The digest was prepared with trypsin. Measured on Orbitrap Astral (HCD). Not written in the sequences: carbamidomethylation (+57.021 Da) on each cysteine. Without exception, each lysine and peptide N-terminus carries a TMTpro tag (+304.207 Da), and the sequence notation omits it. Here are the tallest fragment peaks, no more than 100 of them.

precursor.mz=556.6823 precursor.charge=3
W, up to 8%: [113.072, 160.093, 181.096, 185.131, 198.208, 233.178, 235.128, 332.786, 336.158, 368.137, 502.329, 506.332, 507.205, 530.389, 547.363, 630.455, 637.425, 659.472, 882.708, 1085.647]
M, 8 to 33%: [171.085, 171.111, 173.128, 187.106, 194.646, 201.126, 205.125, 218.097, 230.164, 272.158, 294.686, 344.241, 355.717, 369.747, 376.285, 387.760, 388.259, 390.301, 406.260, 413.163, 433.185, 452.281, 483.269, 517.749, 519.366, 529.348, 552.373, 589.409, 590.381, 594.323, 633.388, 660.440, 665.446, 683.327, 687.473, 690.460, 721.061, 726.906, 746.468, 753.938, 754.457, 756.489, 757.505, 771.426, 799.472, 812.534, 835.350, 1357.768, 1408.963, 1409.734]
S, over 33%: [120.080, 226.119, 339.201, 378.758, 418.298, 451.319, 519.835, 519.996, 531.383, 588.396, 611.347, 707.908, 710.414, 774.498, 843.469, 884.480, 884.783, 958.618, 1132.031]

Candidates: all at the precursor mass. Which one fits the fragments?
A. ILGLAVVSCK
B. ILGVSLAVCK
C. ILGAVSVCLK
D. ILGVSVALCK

B (ILGVSLAVCK).

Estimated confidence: 0.99
Assigned peaks: b3 (588.40) | b2 (531.38) | y2 (611.35) | b1 (418.30) | b5 (774.50) | y1 (451.32) | y3 (710.41) | b7 (958.62) | b4 (687.47) | a1 (390.30) | y2-NH3 (594.32) | b5-H2O (756.49) | internal SLA (272.16) | y3^2 (355.72) | a4 (659.47)